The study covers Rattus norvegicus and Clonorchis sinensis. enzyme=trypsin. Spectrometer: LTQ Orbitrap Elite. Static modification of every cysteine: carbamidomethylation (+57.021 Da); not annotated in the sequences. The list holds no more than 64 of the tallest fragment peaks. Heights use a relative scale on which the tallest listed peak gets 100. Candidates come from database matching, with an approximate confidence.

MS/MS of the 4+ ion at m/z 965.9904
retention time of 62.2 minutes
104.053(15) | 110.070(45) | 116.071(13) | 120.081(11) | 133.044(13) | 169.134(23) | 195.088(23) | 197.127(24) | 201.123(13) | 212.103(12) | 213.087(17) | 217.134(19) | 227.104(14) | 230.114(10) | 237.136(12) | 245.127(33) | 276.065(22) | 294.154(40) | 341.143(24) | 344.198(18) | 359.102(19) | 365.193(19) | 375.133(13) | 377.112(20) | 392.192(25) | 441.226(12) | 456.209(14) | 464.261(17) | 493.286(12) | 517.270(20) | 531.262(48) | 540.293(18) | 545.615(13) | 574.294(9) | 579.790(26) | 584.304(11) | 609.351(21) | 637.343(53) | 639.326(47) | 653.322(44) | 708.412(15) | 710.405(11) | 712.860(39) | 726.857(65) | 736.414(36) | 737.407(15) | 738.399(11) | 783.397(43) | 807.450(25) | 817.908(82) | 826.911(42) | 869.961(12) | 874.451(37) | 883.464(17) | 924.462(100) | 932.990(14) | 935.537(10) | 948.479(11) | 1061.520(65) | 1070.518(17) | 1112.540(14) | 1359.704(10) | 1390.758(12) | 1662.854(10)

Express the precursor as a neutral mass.
3859.932 Da; that is (m/z − 1.00728) times 4.

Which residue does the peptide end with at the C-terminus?
P, that is, proline.

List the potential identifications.
RHPTFVADHPFFISLVCDTMVPVFVGHVAKPENP
Certainty: very high, 99%
Close rivals: none close

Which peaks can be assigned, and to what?
116.071 is y1 +P; 230.114 is y2 +N; 456.209 is y4 +PE; 584.304 is y5 +K; 948.479 is y9; 1390.758 is y13; 464.261 is y13+++; 639.326 is b5; 738.399 is b6 +V; 924.462 is b8 +AD; 1061.520 is b9 +H; 531.262 is b9++; 579.790 is b10++ +P; 653.322 is b11++ +F; 726.857 is b12++ +F; 783.397 is b13++ +I; 826.911 is b14++ +S; 883.464 is b15++ +L; 932.990 is b16++ +V; 1070.518 is b18++ +CD; 212.103 is y2-H2O; 213.087 is y2-NH3; 341.143 is y3-H2O; 874.451 is y8-NH3; 736.414 is y14-H2O++; 817.908 is b14-H2O++; 1112.540 is b19-NH3++; 710.405 is a6; 169.134 is VP-CO internal; 195.088 is GH internal; 197.127 is VP internal; 201.123 is IS internal; 217.134 is PF-CO internal; 245.127 is PF internal; 276.065 is CD internal; 294.154 is VGH internal; 359.102 is CDT-H2O internal; 365.193 is GHVA internal; 375.133 is VCD internal; 377.112 is CDT internal; 392.192 is PFF internal; 637.343 is PVFVGH internal; 104.053 is imm M; 110.070 is imm H; 120.081 is imm F; 133.044 is imm C(cam)

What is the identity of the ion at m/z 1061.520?
The peak at m/z 1061.520 is the ion b9, which here means the first 9 residues (RHPTFVADH), charge 1+.

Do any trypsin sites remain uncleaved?
Cleavage was missed after R1, for a total of 1.

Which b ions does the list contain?
b5, b6, b8, b9, b10, b11, b12, b13, b14, b15, b16 and b18.